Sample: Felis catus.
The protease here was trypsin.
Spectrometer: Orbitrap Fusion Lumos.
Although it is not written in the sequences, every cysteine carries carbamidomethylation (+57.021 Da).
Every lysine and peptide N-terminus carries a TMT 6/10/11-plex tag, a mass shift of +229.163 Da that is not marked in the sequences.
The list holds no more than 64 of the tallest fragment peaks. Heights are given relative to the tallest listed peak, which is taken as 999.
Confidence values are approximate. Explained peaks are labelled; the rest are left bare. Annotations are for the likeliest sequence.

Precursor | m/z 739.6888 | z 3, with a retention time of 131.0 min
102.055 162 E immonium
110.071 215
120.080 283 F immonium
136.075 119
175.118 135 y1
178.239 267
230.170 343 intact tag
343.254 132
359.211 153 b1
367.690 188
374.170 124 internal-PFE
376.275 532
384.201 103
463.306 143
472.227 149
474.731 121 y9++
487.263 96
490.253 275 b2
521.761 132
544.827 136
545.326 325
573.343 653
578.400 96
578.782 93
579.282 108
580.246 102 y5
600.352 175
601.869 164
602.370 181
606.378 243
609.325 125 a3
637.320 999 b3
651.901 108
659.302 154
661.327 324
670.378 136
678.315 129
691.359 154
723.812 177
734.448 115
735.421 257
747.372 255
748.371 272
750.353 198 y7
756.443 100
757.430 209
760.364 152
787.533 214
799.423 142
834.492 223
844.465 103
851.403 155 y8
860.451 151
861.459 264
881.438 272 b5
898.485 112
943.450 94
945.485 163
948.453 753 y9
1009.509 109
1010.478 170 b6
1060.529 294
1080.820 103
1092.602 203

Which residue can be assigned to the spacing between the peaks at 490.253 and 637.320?
The spacing of 147.067 matches phenylalanine (F), whose residue mass is 147.068.

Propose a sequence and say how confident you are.
EMFPFEASTPTGISASCR
Assignment confidence: 99%
Probable co-eluting peptide: ELTPSSTDNFVEFM(+15.99)K/3 at m/z 740.38, with y1 376.275, b3 573.343, y3 670.378, b5 757.430, y4 799.423, y5 898.485, b8 1060.529